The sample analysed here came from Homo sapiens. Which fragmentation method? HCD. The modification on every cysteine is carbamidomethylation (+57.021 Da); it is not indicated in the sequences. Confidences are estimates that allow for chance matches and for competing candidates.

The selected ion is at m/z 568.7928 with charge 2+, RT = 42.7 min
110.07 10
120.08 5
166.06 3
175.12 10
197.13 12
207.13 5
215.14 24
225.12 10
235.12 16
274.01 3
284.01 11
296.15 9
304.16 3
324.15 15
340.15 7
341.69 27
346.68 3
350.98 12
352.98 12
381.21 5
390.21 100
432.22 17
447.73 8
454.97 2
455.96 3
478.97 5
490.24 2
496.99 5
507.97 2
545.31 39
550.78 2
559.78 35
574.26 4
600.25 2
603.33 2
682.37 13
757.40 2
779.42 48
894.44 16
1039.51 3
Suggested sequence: EIDPHLQER - 99%
Modifications: none | Precursor mass error: +7.8 ppm | Matched intensity: 77% | Cleavages seen: 7 of 8 | Source protein: Suppressor of fused homolog (SUFU, Q9UMX1) | Location: 246-254 | Precursor neutral mass: 1135.571 Da
Peak assignments:
110.07 10 imm(H)
120.08 5 ?
166.06 3 ?
175.12 10 y1+
197.13 12 ?
207.13 5 internal PH-CO
215.14 24 a2+
225.12 10 b2-H2O+
235.12 16 internal PH
274.01 3 ?
284.01 11 ?
296.15 9 ?
304.16 3 y2+
324.15 15 ?
340.15 7 b3-H2O+
341.69 27 y5++
346.68 3 ?
350.98 12 ?
352.98 12 ?
381.21 5 y6-H2O++
390.21 100 y6++
432.22 17 y3+
447.73 8 y7++
454.97 2 ?
455.96 3 ?
478.97 5 ?
490.24 2 ?
496.99 5 ?
507.97 2 ?
545.31 39 y4+
550.78 2 ?
559.78 35 parent-H2O++
574.26 4 ?
600.25 2 ?
603.33 2 ?
682.37 13 y5+
757.40 2 ?
779.42 48 y6+
894.44 16 y7+
1039.51 3 ?